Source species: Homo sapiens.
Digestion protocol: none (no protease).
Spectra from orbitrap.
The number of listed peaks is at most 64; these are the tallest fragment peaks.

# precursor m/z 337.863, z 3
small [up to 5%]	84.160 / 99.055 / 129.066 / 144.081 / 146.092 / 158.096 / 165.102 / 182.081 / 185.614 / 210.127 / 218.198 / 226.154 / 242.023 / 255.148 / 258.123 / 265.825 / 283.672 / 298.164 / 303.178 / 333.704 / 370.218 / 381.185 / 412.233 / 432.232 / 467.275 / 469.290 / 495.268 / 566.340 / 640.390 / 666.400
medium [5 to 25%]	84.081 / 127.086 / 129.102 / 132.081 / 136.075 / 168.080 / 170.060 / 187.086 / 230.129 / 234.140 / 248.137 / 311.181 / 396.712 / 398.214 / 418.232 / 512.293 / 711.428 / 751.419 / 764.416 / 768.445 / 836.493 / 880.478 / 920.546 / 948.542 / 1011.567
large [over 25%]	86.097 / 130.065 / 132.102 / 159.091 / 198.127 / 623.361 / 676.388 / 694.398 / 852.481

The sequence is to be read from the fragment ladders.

Precursor: m/z 337.863; charge: 3+; neutral mass: 1010.567 Da.

The b series is read from the N-terminus and starts from a proton (1.007):
b 311.181: +310.174 = a stretch of undetermined residues
b 398.214: +87.033 = S
b 495.268: +97.054 = P
b 623.361: +128.093 = K
b 694.398: +71.037 = A
b 880.478: +186.080 = W
From the last b ion up to MH+ less water: 113.09 = L/I

From these steps alone: <gap 310.174>SPKAWL. L is written for L/I.

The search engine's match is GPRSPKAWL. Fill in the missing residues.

Gap 310.174 -> GPR (310.175)
The whole peptide comes to 1010.566 Da, against 1010.567 measured.

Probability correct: 99%
Annotation:
132.102,y1+
311.181,b3+
398.214,b4+
495.268,b5+
248.137,b5++
623.361,b6+
694.398,b7+
880.478,b8+
381.185,b4-NH3+
303.178,b6-H2O++
676.388,b7-H2O+
432.232,b8-NH3++
127.086,a2+
370.218,a4+
467.275,a5+
666.400,a7+
852.481,a8+
1011.567,precursor+
226.154,int(PK)
230.129,int(AW-CO)
258.123,int(AW)
469.290,int(RSPK)
566.340,int(PRSPK)
84.081,immonium K-NH3
86.097,immonium L/I
159.091,immonium W